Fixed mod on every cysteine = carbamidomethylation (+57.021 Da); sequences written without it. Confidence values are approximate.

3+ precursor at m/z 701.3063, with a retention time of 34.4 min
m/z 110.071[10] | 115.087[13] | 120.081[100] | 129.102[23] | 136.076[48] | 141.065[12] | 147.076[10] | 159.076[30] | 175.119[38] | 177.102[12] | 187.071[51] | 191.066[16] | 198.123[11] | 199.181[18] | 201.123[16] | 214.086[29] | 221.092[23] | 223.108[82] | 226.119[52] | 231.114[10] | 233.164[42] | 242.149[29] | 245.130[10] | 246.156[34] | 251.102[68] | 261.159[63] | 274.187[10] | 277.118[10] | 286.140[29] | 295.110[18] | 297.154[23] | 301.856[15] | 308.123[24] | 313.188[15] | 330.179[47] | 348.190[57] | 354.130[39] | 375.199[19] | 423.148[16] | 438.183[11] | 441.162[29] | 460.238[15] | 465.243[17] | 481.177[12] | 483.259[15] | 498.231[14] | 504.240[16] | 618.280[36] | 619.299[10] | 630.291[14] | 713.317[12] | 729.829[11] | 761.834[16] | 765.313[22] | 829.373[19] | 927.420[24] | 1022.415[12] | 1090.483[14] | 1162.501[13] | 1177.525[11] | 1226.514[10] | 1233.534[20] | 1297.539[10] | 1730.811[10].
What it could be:
- GEVFM[Oxidation]PQAGFEQM[Oxidation]NEEAR [0.99]
Mass error: +4.3 ppm; Explained intensity: 32%; Bonds covered: 13 of 17; Stretches of unproven order: G1-E2, F4-M5, G9-F10, E11-Q12
Peak identities:
imm(F): 120.081
b2+: 187.071
y1+: 175.119
y5+: 618.280
y2+: 246.156
a2+: 159.076
b3+: 286.140
internal-PQA: 297.154
y6+: 765.313
y3+: 375.199
y4+: 504.240
y13++: 761.834
internal-PQAGFE: 630.291
y8+: 1022.415
y12++: 713.317
y7-H2O++: 438.183
y13-CH4SO++: 729.829
y10+: 1226.514
y11+: 1297.539

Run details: The protease used was trypsin. Tandem mass spectra were obtained on Q Exactive by means of HCD fragmentation.